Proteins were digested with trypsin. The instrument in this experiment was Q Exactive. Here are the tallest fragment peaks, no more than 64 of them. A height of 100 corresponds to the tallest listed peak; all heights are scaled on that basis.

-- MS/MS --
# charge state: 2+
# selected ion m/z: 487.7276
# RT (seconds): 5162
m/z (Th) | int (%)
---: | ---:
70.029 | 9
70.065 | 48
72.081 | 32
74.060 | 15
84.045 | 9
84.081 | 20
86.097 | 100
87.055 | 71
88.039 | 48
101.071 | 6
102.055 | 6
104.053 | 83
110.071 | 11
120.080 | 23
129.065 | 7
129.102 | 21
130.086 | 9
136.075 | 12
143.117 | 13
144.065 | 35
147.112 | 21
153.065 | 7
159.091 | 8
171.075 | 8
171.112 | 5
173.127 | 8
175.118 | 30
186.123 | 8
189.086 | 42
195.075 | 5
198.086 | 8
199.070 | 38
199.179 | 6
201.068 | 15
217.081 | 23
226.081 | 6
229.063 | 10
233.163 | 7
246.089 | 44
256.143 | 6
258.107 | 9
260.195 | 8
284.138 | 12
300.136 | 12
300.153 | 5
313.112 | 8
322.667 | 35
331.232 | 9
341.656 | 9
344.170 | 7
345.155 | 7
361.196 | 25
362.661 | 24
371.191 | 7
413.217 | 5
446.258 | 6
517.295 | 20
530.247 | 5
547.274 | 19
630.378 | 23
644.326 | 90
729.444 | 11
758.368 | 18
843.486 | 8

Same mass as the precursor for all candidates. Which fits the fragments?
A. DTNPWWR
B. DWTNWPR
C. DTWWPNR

Candidate A.

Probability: 0.99
Peak annotations:
- imm P, 70.07
- imm T, 74.06
- imm N, 87.06
- a1, 88.04
- imm W, 159.09
- y1, 175.12
- a2, 189.09
- b2-H2O, 199.07
- b2, 217.08
- b3-H2O, 313.11
- y4++, 322.67
- y2-NH3, 344.17
- y2, 361.20
- y3-NH3, 530.25
- y3, 547.27
- y4, 644.33
- y5, 758.37